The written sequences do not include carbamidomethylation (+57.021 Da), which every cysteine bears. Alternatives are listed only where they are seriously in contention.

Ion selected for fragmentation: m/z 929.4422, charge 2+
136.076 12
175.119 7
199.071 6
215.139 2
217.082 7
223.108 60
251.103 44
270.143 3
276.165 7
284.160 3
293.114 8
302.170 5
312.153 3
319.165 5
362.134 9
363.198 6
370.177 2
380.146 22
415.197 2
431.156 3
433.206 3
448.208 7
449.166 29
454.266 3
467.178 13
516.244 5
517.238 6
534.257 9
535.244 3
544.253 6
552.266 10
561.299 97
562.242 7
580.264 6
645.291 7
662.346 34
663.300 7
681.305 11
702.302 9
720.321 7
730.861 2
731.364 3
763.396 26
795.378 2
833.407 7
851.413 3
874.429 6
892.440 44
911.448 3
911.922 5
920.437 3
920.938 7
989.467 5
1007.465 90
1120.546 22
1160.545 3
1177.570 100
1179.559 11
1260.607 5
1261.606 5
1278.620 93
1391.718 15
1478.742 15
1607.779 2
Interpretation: SYESLTGLDETTPTSTR [99%]
Elemental formula: C77H124N20O33
Monoisotopic mass: 1856.8640 Da
Precursor mass error: +3.2 ppm
Intensity explained: 88%
Backbone bonds with an ion: 14 of 16
Protein: Transmembrane protein 51 (TMEM51, Q9NW97)
Order taken from the database: S1-Y2, P13-T14
Matched peaks: {"imm(Y)": 136.08, "y1": 175.12, "ES-H2O internal": 199.07, "LT internal": 215.14, "ES internal": 217.08, "a2": 223.11, "b2": 251.10, "y2": 276.17, "SLT-H2O internal": 284.16, "YE internal": 293.11, "SLT internal": 302.17, "b3-H2O": 362.13, "y3": 363.20, "b3": 380.15, "b4-H2O": 449.17, "b4": 467.18, "y10-NH3²⁺": 552.27, "y5": 561.30, "b5": 580.26, "y6": 662.35, "b6-H2O": 663.30, "b6": 681.31, "b7-H2O": 720.32, "y14-H2O²⁺": 730.86, "y14-NH3²⁺": 731.36, "y7": 763.40, "y15-H2O²⁺": 795.38, "b8-H2O": 833.41, "b8": 851.41, "y8-H2O": 874.43, "y8": 892.44, "precursor-H2O²⁺": 920.44, "y9": 1007.47, "y10": 1120.55, "y11-NH3": 1160.55, "y11": 1177.57, "y12-H2O": 1260.61, "y12-NH3": 1261.61, "y12": 1278.62, "y13": 1391.72, "y14": 1478.74, "y15": 1607.78}

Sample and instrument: The sample is from Homo sapiens. The fragments were produced by HCD.